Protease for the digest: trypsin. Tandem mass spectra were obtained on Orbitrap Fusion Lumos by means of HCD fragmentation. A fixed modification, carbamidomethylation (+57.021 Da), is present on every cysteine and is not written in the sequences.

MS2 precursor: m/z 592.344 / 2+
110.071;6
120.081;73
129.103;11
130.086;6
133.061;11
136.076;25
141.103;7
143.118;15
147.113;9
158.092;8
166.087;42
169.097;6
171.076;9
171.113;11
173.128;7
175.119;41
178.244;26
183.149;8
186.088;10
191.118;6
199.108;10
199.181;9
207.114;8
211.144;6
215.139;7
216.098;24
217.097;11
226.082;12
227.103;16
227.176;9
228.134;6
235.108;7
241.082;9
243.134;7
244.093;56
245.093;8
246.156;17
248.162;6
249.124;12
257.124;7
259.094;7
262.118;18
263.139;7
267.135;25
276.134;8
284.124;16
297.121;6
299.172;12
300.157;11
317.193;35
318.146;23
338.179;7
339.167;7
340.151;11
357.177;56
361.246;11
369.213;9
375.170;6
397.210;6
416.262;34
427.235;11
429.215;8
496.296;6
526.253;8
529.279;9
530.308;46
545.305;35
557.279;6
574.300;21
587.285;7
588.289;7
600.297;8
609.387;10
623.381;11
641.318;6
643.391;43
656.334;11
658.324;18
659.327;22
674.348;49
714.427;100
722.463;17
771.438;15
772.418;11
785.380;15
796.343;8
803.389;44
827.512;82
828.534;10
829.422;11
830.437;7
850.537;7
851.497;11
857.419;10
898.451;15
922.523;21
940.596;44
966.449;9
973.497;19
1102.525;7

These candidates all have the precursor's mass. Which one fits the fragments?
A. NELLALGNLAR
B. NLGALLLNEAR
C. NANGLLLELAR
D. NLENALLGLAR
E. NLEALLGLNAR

A, peptide NELLALGNLAR. The number of matched b and y ions is 9 for A, 3 for B, 3 for C, 6 for D and 7 for E.

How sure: firm
Annotated peaks: 158.092 -> y1-NH3 | 175.119 -> y1 | 216.098 -> a2 | 226.082 -> b2-H2O | 244.093 -> b2 | 246.156 -> y2 | 299.172 -> internal-NLA | 339.167 -> b3-H2O | 340.151 -> b3-NH3 | 357.177 -> b3 | 530.308 -> y5 | 643.391 -> y6 | 714.427 -> y7 | 827.512 -> y8 | 940.596 -> y9